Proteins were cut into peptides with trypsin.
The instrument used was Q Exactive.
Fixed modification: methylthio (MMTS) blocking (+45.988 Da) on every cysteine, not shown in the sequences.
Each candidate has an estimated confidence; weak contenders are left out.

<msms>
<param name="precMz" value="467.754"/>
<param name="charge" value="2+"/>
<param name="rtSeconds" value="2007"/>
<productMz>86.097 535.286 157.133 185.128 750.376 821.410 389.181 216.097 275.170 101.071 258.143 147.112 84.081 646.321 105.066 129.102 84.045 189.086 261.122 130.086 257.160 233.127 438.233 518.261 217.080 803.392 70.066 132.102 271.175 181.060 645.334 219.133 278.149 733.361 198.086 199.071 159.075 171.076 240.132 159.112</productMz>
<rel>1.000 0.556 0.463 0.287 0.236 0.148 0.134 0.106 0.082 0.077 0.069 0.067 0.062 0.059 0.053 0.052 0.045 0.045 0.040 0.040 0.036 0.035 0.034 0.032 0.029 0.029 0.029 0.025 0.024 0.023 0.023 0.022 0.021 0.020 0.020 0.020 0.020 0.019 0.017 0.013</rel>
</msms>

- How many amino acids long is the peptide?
  Peptide length = 8 residues.

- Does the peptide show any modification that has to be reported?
  Modifications to report: none.

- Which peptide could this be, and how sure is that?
  LASQPYQK - 99%

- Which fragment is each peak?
  70.066: Imm-P
84.045: Imm-Q-NH3
84.081: Imm-K-NH3
86.097: Imm-L/I
101.071: Imm-Q
129.102: y1-H2O
130.086: y1-NH3
147.112: y1
157.133: a2
159.075: internal AS
185.128: b2
198.086: internal SQ-H2O
216.097: internal SQ
233.127: internal PY-CO
257.160: y2-H2O
258.143: y2-NH3
261.122: internal PY
275.170: y2
389.181: internal QPY
438.233: y3
518.261: y4-NH3
535.286: y4
646.321: y5-NH3
750.376: y6
821.410: y7

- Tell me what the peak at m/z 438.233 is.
  The signal at m/z 438.233 is annotated y3: the last 3 residues (YQK), charge 1+.

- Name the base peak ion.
  m/z 86.097 is Imm-L/I: the immonium ion of leucine or isoleucine.